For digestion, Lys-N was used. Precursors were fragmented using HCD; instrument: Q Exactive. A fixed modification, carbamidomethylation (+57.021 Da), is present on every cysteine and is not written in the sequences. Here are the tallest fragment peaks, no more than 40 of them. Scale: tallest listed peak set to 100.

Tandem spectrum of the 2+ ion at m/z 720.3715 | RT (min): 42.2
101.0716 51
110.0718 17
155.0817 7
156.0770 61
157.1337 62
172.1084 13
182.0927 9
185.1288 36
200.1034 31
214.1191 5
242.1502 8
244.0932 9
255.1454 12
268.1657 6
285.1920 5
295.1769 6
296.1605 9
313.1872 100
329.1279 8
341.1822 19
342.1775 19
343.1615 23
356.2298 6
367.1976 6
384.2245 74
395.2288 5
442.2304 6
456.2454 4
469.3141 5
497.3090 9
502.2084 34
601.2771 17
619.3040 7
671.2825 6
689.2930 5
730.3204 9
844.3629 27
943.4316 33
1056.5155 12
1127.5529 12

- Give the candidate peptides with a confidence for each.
  AIQAIVNEVCSVH
Estimated confidence: 99%
Could also be: -

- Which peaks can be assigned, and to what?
  101.07: Imm-Q; 110.07: Imm-H; 156.08: y1; 157.13: a2; 172.11: int QA-CO; 185.13: b2; 200.10: int QA; 214.12: int VN; 242.15: int IQ; 244.09: int NE; 255.15: y2; 285.19: a3; 295.18: b3-H2O; 296.16: b3-NH3; 313.19: b3; 342.18: y3; 343.16: int VNE; 356.23: a4; 367.20: b4-NH3; 384.22: b4; 442.23: int VNEV; 456.25: int IVNE; 469.31: a5; 497.31: b5; 502.21: y4; 601.28: y5; 619.30: y11-H2O(2+); 730.32: y6; 844.36: y7; 943.43: y8; 1056.52: y9; 1127.55: y10

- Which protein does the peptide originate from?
  ATP-dependent DNA helicase (A0A1I8H8S6), residues 2605 to 2617 (shared; other genes: 3).

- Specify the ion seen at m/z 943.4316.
  m/z 943.4316 is labelled y8, which refers to the last 8 residues (VNEVCSVH), charge 1+.